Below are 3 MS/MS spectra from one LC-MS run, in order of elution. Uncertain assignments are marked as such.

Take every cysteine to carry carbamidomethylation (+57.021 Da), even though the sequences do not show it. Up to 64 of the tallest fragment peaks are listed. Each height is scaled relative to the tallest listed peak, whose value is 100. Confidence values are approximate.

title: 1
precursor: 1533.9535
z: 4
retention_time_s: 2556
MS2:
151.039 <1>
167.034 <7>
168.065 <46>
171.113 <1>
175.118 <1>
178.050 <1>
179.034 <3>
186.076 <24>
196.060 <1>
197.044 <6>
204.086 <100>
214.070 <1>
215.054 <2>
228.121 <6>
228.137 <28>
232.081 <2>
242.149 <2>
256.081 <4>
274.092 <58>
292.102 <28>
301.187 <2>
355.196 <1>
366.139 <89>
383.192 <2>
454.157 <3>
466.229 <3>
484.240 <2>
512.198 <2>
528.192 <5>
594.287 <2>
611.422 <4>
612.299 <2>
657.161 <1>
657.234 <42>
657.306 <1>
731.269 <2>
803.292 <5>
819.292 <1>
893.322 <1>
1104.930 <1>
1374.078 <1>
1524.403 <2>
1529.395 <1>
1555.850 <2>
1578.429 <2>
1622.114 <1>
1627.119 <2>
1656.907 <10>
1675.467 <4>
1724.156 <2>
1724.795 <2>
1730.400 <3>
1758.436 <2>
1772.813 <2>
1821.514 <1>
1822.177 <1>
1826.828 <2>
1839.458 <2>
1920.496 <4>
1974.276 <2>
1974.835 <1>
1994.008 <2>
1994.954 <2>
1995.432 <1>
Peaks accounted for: none
Rank 1: no peptide assigned

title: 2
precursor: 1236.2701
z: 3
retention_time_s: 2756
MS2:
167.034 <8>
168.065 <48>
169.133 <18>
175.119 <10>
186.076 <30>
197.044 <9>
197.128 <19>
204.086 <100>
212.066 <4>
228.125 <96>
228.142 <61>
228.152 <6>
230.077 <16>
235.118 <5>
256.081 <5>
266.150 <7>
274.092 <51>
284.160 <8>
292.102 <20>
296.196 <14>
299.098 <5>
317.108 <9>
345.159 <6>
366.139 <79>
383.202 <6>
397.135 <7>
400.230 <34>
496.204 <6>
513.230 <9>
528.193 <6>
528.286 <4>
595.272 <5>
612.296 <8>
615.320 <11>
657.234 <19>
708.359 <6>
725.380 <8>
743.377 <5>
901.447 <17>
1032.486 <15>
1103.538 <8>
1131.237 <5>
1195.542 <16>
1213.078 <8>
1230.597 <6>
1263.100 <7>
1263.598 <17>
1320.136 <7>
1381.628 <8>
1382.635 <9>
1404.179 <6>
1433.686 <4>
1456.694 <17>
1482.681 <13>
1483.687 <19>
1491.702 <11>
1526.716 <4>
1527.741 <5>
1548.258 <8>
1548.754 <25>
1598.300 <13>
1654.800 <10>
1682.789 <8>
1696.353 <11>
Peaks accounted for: y1 +R (175.12) | y3 +PQ (400.23) | y4 +Q (528.29) | y5 +S (615.32) | y6 +Q (743.38) | y8 +GT (901.45) | y9 +M (1032.49) | y10 +Y (1195.54) | y11 +W (1381.63) | y12 +T (1482.68) | y14 +TV (1682.79) | y22^2 (1263.10) | y26^2 (1491.70) | y27^2 +L (1548.26) | b2 +DN (230.08) | b3 +S (317.11) | b5 +PV (513.23) | b6 +V (612.30) | b7 +L (725.38) | y3-NH3 (383.20) | b2-H2O (212.07) | b3-H2O (299.10) | b4-NH3 (397.14) | b5-NH3 (496.20) | b6-NH3 (595.27) | b7-NH3 (708.36) | precursor-NH3^3 (1230.60) | int. SPV-H2O (266.15) | int. SPV (284.16) | int. PVV (296.20) | int. LAC (345.16) | y22^2 M+1 (1263.60) | y11 M+1 (1382.64) | y12 M+1 (1483.69) | y27^2 M+1 (1548.75)
Rank 1: DNSPVVLACLITGYHPTSVTVTWYMGTQSQPQR, probability 98%

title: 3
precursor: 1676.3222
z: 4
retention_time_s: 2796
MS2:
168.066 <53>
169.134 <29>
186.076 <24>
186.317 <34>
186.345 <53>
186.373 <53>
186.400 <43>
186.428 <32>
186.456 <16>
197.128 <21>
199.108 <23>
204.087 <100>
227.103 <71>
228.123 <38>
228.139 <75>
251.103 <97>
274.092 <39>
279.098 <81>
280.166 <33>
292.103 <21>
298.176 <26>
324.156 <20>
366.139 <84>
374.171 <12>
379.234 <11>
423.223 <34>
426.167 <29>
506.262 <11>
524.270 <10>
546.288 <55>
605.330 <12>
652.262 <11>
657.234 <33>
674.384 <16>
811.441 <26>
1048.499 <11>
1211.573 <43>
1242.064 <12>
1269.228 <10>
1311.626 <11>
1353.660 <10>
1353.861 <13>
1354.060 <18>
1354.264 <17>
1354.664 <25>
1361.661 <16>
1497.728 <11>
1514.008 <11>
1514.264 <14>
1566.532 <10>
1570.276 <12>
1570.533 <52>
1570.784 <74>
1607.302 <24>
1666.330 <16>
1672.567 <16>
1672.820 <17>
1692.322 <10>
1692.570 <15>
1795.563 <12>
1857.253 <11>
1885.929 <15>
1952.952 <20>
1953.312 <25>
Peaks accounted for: none
Rank 1: no confident match

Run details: Conditions of this sample: material: serum. The peptides result from digestion with trypsin. These are HCD spectra.